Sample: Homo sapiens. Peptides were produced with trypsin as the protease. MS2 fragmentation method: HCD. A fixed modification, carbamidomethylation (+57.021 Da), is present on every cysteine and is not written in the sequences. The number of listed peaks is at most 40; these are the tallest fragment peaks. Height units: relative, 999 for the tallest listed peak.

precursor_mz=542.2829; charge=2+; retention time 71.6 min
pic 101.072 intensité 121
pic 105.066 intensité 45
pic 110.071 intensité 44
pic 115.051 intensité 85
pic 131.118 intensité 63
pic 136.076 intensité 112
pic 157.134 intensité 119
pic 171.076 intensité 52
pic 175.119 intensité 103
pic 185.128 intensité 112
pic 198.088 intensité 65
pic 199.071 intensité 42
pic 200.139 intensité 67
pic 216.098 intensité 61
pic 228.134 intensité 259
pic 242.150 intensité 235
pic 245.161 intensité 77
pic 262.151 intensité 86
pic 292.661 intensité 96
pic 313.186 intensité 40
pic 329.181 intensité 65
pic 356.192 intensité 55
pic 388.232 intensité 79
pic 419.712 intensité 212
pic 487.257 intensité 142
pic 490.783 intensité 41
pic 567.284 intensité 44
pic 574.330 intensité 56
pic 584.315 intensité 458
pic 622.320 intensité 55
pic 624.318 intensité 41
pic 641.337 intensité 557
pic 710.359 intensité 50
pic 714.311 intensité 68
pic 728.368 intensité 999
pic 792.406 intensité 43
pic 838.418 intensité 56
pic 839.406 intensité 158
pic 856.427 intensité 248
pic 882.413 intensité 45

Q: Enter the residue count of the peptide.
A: Peptide length = 10 residues.

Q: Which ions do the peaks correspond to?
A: 175.119 (y1 +R), 262.151 (y2 +S), 487.257 (y4 +PQ), 584.315 (y5 +P), 292.661 (y5^2), 641.337 (y6 +G), 728.368 (y7 +S), 856.427 (y8 +Q), 115.051 (b1 +(+43.01)-A), 228.134 (b2 +L), 356.192 (b3 +Q), 567.284 (y5-NH3), 710.359 (y7-H2O), 838.418 (y8-H2O), 839.406 (y8-NH3), 419.712 (y8-H2O^2), 200.139 (a2), 198.088 (QS-H2O internal), 216.098 (QS internal), 242.150 (LQ internal), 329.181 (LQS internal), 101.072 (imm(Q))

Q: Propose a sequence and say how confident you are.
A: (+43.01)-ALQSGPPQSR (prob. 99%)

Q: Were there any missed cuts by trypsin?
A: No.